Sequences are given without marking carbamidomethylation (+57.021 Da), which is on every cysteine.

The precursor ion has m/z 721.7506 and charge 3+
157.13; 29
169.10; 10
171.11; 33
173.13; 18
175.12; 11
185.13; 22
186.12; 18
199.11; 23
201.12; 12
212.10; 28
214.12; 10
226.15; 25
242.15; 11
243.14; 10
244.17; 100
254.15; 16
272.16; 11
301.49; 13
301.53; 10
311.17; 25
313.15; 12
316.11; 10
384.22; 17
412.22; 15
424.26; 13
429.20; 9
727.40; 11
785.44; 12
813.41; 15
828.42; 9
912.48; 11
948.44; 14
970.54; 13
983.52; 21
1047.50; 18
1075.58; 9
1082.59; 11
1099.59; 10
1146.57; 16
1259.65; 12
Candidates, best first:
- TPNVLIALELEGKN(deam)ELAIPK [likely, 80%]
- other [unlikely, 20%]
Identified fragments:
y2	244.17
a2	171.11
y2-18	226.15
internal PNV	311.17
b2	199.11
y7-18(2+)	384.22
b4	412.22
internal PNVL	424.26
y7	785.44
b3	313.15
y10-17	1082.59
y10	1099.59
internal ELEG	429.20

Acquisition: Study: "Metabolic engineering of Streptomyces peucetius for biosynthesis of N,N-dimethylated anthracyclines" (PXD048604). Organism(s): Streptomyces peucetius subsp. caesius. Proteolytic enzyme: trypsin. Which instrument and fragmentation? Q Exactive HF and HCD.